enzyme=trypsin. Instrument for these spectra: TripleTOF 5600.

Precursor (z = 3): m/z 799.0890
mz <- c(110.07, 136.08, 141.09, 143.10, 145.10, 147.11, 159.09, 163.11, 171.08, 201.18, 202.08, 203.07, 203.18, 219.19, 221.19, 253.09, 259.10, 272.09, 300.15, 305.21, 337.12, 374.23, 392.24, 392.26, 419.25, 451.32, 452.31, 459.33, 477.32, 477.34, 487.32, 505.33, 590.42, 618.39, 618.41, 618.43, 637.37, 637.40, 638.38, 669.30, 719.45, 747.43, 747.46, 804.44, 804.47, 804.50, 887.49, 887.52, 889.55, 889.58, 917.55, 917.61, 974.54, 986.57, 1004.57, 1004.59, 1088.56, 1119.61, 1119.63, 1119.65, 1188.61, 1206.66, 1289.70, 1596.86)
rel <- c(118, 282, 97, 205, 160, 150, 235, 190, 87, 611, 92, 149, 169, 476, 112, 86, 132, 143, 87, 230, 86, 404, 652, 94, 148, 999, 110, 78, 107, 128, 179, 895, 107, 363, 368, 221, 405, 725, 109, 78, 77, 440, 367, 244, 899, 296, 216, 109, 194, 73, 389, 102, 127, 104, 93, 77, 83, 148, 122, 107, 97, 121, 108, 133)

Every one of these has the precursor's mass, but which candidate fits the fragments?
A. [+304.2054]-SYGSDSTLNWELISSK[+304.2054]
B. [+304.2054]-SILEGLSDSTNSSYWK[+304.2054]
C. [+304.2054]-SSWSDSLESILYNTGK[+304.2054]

Candidate B, [+304.2054]-SILEGLSDSTNSSYWK[+304.2054]. Counting the matched b and y ions gives 2 for A, 14 for B and 2 for C.

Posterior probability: 0.99
Annotated peaks: {"y1": 451.32, "b5": 804.47, "b2": 505.33, "y2": 637.40, "b1": 392.24, "b6": 917.55, "b3": 618.41, "b4": 747.46, "Y immonium": 136.08, "W immonium": 159.09, "tag ion": 305.21, "y4": 887.49, "b2-H2O": 487.32, "internal SD": 203.07, "a2": 477.34, "y5": 974.54, "b8": 1119.63, "b9": 1206.66, "b10-H2O": 1289.70, "a3": 590.42, "b7-H2O": 986.57, "internal LEG": 300.15, "y6": 1088.56, "b7": 1004.59}